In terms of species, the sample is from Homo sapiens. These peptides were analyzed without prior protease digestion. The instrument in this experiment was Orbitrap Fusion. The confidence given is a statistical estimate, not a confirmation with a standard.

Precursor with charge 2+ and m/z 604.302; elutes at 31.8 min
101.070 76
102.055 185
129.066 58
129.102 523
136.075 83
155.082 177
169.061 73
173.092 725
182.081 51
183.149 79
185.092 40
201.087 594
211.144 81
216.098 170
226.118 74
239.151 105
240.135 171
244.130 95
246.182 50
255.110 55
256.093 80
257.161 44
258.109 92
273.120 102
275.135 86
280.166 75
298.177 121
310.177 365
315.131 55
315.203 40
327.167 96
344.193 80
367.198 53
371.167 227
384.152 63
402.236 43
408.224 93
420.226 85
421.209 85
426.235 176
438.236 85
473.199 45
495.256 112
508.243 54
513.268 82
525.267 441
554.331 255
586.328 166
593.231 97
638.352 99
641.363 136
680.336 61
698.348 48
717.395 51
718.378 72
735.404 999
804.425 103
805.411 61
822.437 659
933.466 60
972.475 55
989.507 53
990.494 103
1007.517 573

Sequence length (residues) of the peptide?
Its length is 11 residues.

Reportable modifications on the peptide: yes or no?
No modifications to list.

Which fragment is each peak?
182.081 (y1+ +Y) | 310.177 (y2+ +K) | 438.236 (y3+ +Q) | 525.267 (y4+ +S) | 638.352 (y5+ +L) | 735.404 (y6+ +P) | 822.437 (y7+ +S) | 1007.517 (y9+ +GQ) | 201.087 (b2+ +AE) | 258.109 (b3+ +G) | 473.199 (b5+ +QS) | 420.226 (y3-H2O+) | 421.209 (y3-NH3+) | 508.243 (y4-NH3+) | 717.395 (y6-H2O+) | 718.378 (y6-NH3+) | 804.425 (y7-H2O+) | 805.411 (y7-NH3+) | 933.466 (y8-NH3+) | 989.507 (y9-H2O+) | 990.494 (y9-NH3+) | 495.256 (y9-H2O++) | 173.092 (a2+) | 183.149 (internal PL-CO) | 185.092 (internal SP) | 211.144 (internal PL) | 216.098 (internal QS) | 255.110 (internal GQS-H2O) | 257.161 (internal QK) | 273.120 (internal GQS) | 280.166 (internal SPL-H2O) | 298.177 (internal SPL) | 315.131 (internal EGQ) | 344.193 (internal SQK) | 426.235 (internal QSPL) | 554.331 (internal PLSQK) | 101.070 (immonium Q) | 102.055 (immonium E) | 136.075 (immonium Y)

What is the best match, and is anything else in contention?
#1 AEGQSPLSQKY (99%)

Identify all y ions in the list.
y1, y2, y3, y4, y5, y6, y7 and y9.

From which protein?
Nuclear receptor-binding factor 2 (NRBF2, Q96F24), residues 109 to 119.